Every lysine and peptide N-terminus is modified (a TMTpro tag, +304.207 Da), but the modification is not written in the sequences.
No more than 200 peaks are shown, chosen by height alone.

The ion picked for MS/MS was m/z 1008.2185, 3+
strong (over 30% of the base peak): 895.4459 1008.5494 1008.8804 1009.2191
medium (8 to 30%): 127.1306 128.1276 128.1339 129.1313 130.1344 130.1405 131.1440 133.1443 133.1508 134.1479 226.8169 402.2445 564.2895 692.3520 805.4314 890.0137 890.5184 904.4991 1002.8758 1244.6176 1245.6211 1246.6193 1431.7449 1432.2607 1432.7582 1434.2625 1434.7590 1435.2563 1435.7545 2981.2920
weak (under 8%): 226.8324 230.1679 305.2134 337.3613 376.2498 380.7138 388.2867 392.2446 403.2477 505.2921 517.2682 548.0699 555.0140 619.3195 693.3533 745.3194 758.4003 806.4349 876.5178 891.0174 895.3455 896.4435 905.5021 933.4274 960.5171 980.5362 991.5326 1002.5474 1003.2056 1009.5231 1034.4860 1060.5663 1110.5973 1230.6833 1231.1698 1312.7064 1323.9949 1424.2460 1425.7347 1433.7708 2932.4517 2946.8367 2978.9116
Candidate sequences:
- SGDQIVSINQKPITTWEDVQR, probability 0.99
Modified residues: only the fixed ones
Chemical formula: C120[13C]14H218N32[15N]4O42
Share of listed intensity explained: 42%
Cleavages seen: 11 of 20
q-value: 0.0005
Protein match: Hypothetical zinc metalloprotease (Bd3787, Q6MGY2)
Organism: Bdellovibrio bacteriovorus
Neutral mass: 3021.634 Da
Matched peaks: 1245.6211: y10 13C; 1244.6176: y10; 133.1443: reporter ion; 134.1479: reporter ion; 127.1306: reporter ion; 692.3520: b4; 402.2445: y3; 890.5184: b11++ 13C; 128.1339: reporter ion; 133.1508: reporter ion; 129.1313: reporter ion; 128.1276: reporter ion; 805.4314: b5; 130.1344: reporter ion; 564.2895: b3; 904.4991: b6; 1246.6193: y10 13C2; 130.1405: reporter ion; 1002.8758: precursor-NH3+++ 13C; 131.1440: reporter ion; 890.0137: b11++; 1003.2056: precursor-NH3+++ 13C2; 305.2134: tag ion; 392.2446: b1; 1034.4860: y8; 1002.5474: precursor-NH3+++; 905.5021: b6 13C; 693.3533: b4 13C; 991.5326: b7; 806.4349: b5 13C; 933.4274: y7; 403.2477: y3 13C; 517.2682: y4; 891.0174: b11++ 13C2

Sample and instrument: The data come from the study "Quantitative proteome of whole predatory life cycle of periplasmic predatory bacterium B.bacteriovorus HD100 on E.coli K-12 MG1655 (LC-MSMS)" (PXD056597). Organism of origin: Bdellovibrio bacteriovorus HD100. Conditions of this sample: strain: HD100 and K-12 MG1655; material: cell pellet; genotype: wild type; medium: Ca/HEPES buffer. The digesting enzyme was trypsin. MS/MS acquired on Orbitrap Fusion Lumos.